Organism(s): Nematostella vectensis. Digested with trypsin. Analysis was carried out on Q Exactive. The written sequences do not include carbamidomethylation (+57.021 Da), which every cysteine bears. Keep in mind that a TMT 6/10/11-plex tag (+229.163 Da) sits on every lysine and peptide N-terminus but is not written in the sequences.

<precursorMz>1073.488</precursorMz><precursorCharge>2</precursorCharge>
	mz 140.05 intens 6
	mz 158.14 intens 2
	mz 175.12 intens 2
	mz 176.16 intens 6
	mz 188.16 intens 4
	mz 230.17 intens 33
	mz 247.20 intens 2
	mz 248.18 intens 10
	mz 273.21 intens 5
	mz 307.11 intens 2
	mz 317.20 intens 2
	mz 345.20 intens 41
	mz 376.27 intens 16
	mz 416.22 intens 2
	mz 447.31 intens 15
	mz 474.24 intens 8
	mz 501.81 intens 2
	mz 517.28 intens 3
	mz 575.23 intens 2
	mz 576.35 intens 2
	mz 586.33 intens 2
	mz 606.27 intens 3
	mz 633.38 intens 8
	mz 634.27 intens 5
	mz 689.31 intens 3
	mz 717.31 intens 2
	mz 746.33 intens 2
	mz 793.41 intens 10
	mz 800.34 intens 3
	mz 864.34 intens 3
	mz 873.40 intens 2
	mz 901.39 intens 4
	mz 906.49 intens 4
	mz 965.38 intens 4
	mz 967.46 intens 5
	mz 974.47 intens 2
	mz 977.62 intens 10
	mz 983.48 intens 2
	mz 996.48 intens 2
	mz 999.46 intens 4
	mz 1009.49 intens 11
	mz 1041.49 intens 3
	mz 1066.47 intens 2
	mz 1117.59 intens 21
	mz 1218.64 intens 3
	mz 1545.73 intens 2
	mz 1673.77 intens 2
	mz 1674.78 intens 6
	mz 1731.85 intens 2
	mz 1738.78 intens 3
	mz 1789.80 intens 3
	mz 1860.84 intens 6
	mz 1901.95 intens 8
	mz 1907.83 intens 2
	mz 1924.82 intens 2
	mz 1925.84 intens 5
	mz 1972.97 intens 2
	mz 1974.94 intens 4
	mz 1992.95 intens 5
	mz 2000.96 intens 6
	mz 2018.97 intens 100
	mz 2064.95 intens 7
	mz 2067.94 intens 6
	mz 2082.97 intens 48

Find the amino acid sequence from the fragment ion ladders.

The 2+ precursor at m/z 1073.488 corresponds to a neutral mass of 2144.961 Da.

y-ion ladder, read starting at the C-terminus, from H2O plus a proton (19.018):
y1 376.27: +357.25 = K(+229.16)
y2 447.31: +71.04 = A
y3 576.35: +129.04 = E
y4 633.38: +57.03 = G
y5 793.41: +160.03 = C(+57.02)
y6 906.49: +113.08 = L/I
y8 1117.59: +211.10 = a gap consistent with N + P
y9 1218.64: +101.05 = T
From the last y ion to the intact peptide (MH+): 927.33 = residues left unassigned

b fragments, read from the N-terminus, starting with one proton (1.007):
b1 345.20: +344.19 = D with the terminal +229.16
b2 474.24: +129.04 = E
b3 634.27: +160.03 = C(+57.02)

The complement of y 1218.64 lies 294.07 from b 634.27: a gap consistent with M(+15.99) + M(+15.99)

These steps get as far as DEC(294.07 Da)T(211.10 Da)LCGEAK, leaving the gaps open. Each L may be isoleucine.

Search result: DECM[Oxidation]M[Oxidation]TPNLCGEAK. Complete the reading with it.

294.07: M[Oxidation]M[Oxidation], 294.071 by calculation
211.10: PN, 211.096 by calculation
Its calculated mass is 2144.962 Da, and the precursor gives 2144.961.

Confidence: secure
Peak annotations:
230.17 → cleaved tag
317.20 → a1
345.20 → b1
376.27 → y1
447.31 → y2
474.24 → b2
576.35 → y3
606.27 → a3
633.38 → y4
634.27 → b3
717.31 → b4-CH4SO
793.41 → y5
864.34 → b5-CH4SO
901.39 → y13 2+
906.49 → y6
965.38 → b6-CH4SO
1041.49 → precursor-CH4SO 2+
1117.59 → y8
1218.64 → y9